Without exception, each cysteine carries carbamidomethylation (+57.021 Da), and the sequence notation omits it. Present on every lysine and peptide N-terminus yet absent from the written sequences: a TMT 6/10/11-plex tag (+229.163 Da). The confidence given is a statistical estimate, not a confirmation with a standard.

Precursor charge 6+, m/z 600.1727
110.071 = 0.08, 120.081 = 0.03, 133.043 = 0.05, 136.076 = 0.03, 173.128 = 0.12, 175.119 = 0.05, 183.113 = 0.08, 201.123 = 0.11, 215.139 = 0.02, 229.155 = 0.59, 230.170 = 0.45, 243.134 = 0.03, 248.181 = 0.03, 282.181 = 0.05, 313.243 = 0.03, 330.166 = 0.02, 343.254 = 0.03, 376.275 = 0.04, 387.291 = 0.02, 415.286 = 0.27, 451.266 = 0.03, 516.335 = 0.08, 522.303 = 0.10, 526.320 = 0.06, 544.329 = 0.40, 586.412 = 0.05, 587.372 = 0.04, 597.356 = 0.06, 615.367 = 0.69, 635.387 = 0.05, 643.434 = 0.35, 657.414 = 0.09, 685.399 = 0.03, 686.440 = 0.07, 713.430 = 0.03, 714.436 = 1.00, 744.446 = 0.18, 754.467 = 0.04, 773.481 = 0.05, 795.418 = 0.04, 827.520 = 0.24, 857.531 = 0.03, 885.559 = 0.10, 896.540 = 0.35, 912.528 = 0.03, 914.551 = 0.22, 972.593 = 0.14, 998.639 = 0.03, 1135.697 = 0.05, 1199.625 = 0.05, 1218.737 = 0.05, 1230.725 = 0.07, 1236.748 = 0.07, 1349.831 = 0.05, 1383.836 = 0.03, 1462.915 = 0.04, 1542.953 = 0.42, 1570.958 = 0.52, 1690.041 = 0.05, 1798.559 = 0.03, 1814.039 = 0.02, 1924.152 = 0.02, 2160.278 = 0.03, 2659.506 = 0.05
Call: SNKPIHTIILNPHVHLVGDDAACIAYIR (very likely)
PTMs: only the fixed ones; Chemical formula: C156[13C]8H265N43[15N]2O43S; Calculated mass: 3594.9863 Da; Matched intensity: 17%; Bonds covered: 15 of 27; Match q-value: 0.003; Neutral mass: 3594.993 Da; Stretches of unproven order: S1-P4, L10-N11, P12-H13, V14-H15, L16-D20, Y26-I27
Fragment ions: 110.071 = immonium H, 133.043 = immonium C(cam), 136.076 = immonium Y, 175.119 = y1, 230.170 = cleaved tag, 451.266 = y3, 522.303 = y4, 635.387 = y5, 795.418 = y6, 885.559 = b4, 998.639 = b5, 1135.697 = b6, 1218.737 = b7-H2O, 1236.748 = b7, 1349.831 = b8, 1462.915 = b9, 1690.041 = b11, 1924.152 = b13, 2160.278 = b15, 2659.506 = b20

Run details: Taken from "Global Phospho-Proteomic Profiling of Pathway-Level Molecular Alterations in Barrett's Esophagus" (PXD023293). This one is from Homo sapiens. Recorded for this sample: material: esophageal biopsy; multiplexed: Barrett's esophagus, paired adjacent normal and non-Barrett's control biopsies. The peptides come from proteins digested with trypsin. Source instrument: Q Exactive HF-X. Charge deconvolution was applied to those fragments whose charge was readable.